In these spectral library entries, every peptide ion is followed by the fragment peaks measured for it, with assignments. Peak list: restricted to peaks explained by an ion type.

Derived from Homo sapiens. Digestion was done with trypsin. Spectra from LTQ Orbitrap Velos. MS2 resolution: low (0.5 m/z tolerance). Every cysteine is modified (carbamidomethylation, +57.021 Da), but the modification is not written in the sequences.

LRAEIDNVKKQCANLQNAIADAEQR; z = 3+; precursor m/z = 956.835
	mz = 1701.66 I = 8 id = y15
	mz = 1573.56 I = 10 id = y14
	mz = 1413.49 I = 8 id = y13
	mz = 1347.96 I = 13 id = b24²⁺
	mz = 1283.45 I = 26 id = b23²⁺
	mz = 1228.41 I = 13 id = y11
	mz = 1219.30 I = 12 id = b22²⁺
	mz = 1183.87 I = 100 id = b21²⁺
	mz = 1167.75 I = 11 id = b10
	mz = 1126.16 I = 27 id = b20²⁺
	mz = 1115.58 I = 8 id = y10
	mz = 1098.49 I = 10 id = y10-NH3
	mz = 1090.73 I = 31 id = b19²⁺
	mz = 1086.20 I = 50 id = y19²⁺
	mz = 1040.61 I = 13 id = b9+i
	mz = 1039.47 I = 31 id = b9
	mz = 1034.18 I = 22 id = b18²⁺
	mz = 998.74 I = 9 id = b17²⁺
	mz = 987.53 I = 9 id = y9
	mz = 941.46 I = 30 id = b16²⁺
	mz = 915.47 I = 19 id = y16²⁺
	mz = 911.33 I = 24 id = b8
	mz = 877.55 I = 31 id = b15²⁺
	mz = 874.27 I = 9 id = y8+i
	mz = 873.39 I = 14 id = y8
	mz = 868.89 I = 19 id = b15-NH3²⁺ or b15-H2O²⁺
	mz = 813.37 I = 10 id = b22³⁺
	mz = 802.32 I = 27 id = y7
	mz = 763.87 I = 13 id = b13²⁺
	mz = 699.28 I = 18 id = b6+i
	mz = 698.30 I = 70 id = b6
	mz = 689.27 I = 25 id = y6
	mz = 618.18 I = 12 id = y5
	mz = 503.26 I = 51 id = y4
	mz = 470.16 I = 9 id = b4
	mz = 303.19 I = 17 id = y2
Confidence in the match: 99%

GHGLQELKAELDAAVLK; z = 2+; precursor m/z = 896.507
	mz = 1598.83 I = 11 id = y15+i
	mz = 1597.77 I = 12 id = y15
	mz = 1533.51 I = 19 id = b15+i
	mz = 1532.62 I = 33 id = b15
	mz = 1433.61 I = 23 id = b14
	mz = 1410.59 I = 11 id = y13-NH3
	mz = 1362.43 I = 10 id = b13
	mz = 1300.64 I = 11 id = y12+i
	mz = 1299.63 I = 19 id = y12
	mz = 1292.46 I = 19 id = b12+i
	mz = 1291.36 I = 82 id = b12
	mz = 1176.65 I = 10 id = b11
	mz = 1171.64 I = 12 id = y11+i
	mz = 1170.67 I = 33 id = y11
	mz = 1064.24 I = 12 id = b10+i
	mz = 1063.39 I = 30 id = b10
	mz = 1058.55 I = 25 id = y10+i
	mz = 1057.43 I = 37 id = y10
	mz = 934.36 I = 14 id = b9
	mz = 929.30 I = 65 id = y9
	mz = 916.40 I = 12 id = b9-H2O
	mz = 887.34 I = 13 id = precursor-H2O²⁺
	mz = 864.27 I = 12 id = b8+i
	mz = 863.43 I = 41 id = b8
	mz = 859.32 I = 9 id = y8+i
	mz = 858.31 I = 29 id = y8
	mz = 823.50 I = 44 id = b16²⁺
	mz = 799.55 I = 100 id = y15²⁺
	mz = 770.84 I = 9 id = y14²⁺
	mz = 766.79 I = 81 id = b15²⁺
	mz = 735.37 I = 67 id = b7
	mz = 729.33 I = 13 id = y7
	mz = 717.43 I = 93 id = b14²⁺ or b7-H2O
	mz = 622.33 I = 14 id = b6
	mz = 616.33 I = 10 id = y6
	mz = 604.12 I = 9 id = b6-H2O
	mz = 501.31 I = 26 id = y5
	mz = 493.14 I = 13 id = b5
Confidence in the match: 99%